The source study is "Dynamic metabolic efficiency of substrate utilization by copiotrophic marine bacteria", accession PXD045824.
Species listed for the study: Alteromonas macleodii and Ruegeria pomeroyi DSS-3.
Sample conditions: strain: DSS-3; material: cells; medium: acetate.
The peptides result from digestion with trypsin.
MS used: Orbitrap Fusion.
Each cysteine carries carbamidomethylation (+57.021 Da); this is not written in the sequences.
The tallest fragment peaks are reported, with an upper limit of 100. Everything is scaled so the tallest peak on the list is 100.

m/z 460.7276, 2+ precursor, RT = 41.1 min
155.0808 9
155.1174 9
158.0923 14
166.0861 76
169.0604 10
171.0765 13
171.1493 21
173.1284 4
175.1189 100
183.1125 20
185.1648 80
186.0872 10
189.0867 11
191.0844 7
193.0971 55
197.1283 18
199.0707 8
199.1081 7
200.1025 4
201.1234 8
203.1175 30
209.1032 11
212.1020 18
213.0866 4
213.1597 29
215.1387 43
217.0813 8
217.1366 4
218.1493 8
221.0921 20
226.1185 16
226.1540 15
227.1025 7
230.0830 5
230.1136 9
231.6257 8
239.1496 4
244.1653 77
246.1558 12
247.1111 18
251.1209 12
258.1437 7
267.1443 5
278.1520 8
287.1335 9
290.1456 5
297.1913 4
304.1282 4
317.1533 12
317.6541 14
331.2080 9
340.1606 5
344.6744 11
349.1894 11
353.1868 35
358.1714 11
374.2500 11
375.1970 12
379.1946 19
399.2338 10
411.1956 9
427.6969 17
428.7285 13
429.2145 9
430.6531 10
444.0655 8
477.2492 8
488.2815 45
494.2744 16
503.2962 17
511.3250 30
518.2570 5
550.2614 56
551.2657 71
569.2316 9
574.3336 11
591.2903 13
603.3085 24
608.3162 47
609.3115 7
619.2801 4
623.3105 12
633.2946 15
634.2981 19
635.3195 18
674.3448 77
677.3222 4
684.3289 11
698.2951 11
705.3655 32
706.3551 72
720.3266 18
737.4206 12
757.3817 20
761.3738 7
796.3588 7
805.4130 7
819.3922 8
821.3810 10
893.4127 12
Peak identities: 175.1189 is y1; 375.1970 is y3; 488.2815 is y4; 603.3085 is y5; 674.3448 is y6; 821.3810 is y7; 411.1956 is y7++; 247.1111 is b2; 158.0923 is y1-NH3; 287.1335 is y2-NH3; 358.1714 is y3-NH3; 757.3817 is y7-CH4SO; 379.1946 is y7-CH4SO++; 183.1125 is b2-CH4SO; 428.7285 is precursor-CH4SO++
Candidate peptides:
- VM[Oxidation]ADLAER, 0.99
Mods: oxidation on M2 | Chemical formula: C37H65N11O14S | Theoretical neutral mass: 919.4433 Da | Mass error: -2.9 ppm | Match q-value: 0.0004 | From protein: Sulfite reductase, putative (SPO2634, Q5LQ62) | Residues: 355-362 | Order taken from the database: A6-E7
Probable second peptide in the scan: LVAGTQAMK/2 at m/z 459.76, with 213.1597 is b2; 278.1520 is y2; 349.1894 is y3; 477.2492 is y4; 635.3195 is y6; 706.3551 is y7